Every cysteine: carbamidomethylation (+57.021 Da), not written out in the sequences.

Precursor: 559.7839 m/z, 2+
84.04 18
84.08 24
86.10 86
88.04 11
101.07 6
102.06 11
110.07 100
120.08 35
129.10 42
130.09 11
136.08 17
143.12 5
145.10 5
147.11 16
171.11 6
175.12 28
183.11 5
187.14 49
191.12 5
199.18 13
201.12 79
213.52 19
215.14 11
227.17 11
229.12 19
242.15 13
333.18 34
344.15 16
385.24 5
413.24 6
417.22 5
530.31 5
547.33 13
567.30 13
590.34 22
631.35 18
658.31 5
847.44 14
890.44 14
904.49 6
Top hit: DIDANPK[+43.0058]FR
Match probability: 45%
Neutral mass: 1117.553 Da
Peak annotations:
m/z 86.10: L/I immonium
m/z 88.04: a1
m/z 120.08: F immonium
m/z 175.12: y1
m/z 201.12: a2
m/z 229.12: b2
m/z 344.15: b3
m/z 590.34: y4

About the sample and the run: Organism: Dreissena polymorpha. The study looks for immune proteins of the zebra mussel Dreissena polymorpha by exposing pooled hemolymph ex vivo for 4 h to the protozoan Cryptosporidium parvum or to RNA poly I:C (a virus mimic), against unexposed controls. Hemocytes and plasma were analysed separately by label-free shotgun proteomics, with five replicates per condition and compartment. The protease here was trypsin. Acquisition instrument: Q Exactive HF.